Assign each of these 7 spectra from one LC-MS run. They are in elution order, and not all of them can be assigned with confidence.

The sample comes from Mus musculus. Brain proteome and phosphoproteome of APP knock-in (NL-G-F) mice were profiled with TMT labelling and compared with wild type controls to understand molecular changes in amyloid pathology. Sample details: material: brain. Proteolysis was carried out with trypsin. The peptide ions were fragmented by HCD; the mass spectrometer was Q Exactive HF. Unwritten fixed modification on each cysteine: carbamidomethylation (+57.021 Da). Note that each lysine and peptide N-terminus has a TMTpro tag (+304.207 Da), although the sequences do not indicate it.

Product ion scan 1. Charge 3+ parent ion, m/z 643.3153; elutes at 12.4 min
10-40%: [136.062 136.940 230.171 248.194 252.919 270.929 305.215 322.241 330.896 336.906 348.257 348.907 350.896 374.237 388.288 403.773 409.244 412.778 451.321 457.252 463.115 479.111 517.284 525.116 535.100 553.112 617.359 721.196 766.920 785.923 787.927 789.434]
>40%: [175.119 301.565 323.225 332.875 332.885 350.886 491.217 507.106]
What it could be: no confident match

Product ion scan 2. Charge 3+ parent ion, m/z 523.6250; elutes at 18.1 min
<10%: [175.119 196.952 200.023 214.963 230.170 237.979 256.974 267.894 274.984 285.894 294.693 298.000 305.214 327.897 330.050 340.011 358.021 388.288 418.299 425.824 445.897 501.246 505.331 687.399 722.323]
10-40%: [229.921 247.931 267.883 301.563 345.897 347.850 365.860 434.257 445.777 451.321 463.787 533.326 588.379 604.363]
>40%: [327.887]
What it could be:
1. EVAM(+15.99)TEHK, 65%
2. another sequence or form, 35%
Assignments: 294.693 = y2++; 305.214 = cleaved tag; 434.257 = b1+; 451.321 = y1+; 505.331 = a2+; 533.326 = b2+; 588.379 = y2+; 604.363 = b3+; 687.399 = b4-CH4SO+

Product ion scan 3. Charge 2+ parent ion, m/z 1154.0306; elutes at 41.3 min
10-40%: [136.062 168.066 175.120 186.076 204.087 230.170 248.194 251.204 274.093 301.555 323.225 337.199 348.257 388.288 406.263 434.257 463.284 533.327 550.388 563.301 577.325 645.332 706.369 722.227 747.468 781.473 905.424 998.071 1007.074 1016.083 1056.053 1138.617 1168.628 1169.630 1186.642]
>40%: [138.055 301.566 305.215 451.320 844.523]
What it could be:
1. TGNES(+79.97)GSNLS(+79.97)DSGSVK, 50%
2. TGNES(+79.97)GS(+79.97)NLSDSGSVK, 25%
3. TGNESGS(+79.97)NLS(+79.97)DSGSVK, 10%
4. another sequence or form, 15%
The site of the modification is ambiguous.
Assignments, taking the likeliest candidate: 305.215 = cleaved tag; 406.263 = b1+; 451.320 = y1+; 463.284 = b2+; 550.388 = y2+; 577.325 = b3+; 706.369 = b4+; 781.473 = y5+

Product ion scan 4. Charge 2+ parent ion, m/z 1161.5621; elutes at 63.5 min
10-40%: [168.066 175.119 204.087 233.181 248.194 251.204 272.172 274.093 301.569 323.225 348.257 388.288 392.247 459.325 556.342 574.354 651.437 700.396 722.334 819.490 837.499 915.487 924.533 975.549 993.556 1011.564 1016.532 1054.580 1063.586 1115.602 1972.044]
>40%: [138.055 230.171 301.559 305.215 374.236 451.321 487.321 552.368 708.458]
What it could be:
1. S(+79.97)LSGS(+79.97)TNTVSSEGVTK, 25%
2. S(+79.97)LSGST(+79.97)NTVSSEGVTK, 20%
3. S(+79.97)LSGSTNT(+79.97)VSSEGVTK, 15%
4. SLS(+79.97)GS(+79.97)TNTVSSEGVTK, 15%
5. another sequence or form, 25%
The site of the modification is ambiguous.
Assignments, taking the likeliest candidate: 305.215 = cleaved tag; 451.321 = y1+; 487.321 = b2-H3PO4+; 552.368 = y2+; 574.354 = b3-H3PO4+; 651.437 = y3+; 708.458 = y4+; 819.490 = y5-H2O+; 837.499 = y5+; 924.533 = y6+; 993.556 = y7-H2O+; 1011.564 = y7+

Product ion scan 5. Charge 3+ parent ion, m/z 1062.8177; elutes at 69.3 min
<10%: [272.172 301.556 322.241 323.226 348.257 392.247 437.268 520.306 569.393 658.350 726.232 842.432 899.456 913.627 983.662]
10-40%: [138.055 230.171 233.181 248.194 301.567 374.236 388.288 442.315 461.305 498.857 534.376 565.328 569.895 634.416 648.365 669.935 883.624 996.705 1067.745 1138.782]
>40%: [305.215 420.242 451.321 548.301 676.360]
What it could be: none found

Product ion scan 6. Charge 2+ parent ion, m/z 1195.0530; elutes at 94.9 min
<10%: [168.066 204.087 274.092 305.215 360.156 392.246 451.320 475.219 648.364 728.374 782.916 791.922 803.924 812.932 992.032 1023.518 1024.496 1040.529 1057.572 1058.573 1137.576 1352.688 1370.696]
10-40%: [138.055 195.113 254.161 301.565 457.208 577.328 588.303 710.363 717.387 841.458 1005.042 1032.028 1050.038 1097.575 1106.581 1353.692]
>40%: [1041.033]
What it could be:
1. SGQAS(+79.97)PSRPES(+79.97)PRPPFDL, 80%
2. SGQASPS(+79.97)RPES(+79.97)PRPPFDL, 5%
The site of the modification is ambiguous.
Assignments, taking the likeliest candidate: 305.215 = cleaved tag; 392.246 = b1+; 577.328 = b3+; 588.303 = y5+; 648.364 = b4+; 717.387 = b5-H3PO4+; 841.458 = y7+; 1057.572 = b8-H3PO4+; 1058.573 = b8-H3PO4+ isotope

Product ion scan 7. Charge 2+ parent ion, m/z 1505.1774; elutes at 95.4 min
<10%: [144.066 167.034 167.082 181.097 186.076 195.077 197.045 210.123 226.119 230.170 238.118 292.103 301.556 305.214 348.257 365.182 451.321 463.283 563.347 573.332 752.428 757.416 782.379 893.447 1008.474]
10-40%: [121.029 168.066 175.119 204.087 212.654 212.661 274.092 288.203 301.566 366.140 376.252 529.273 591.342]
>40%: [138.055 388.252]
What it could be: unidentified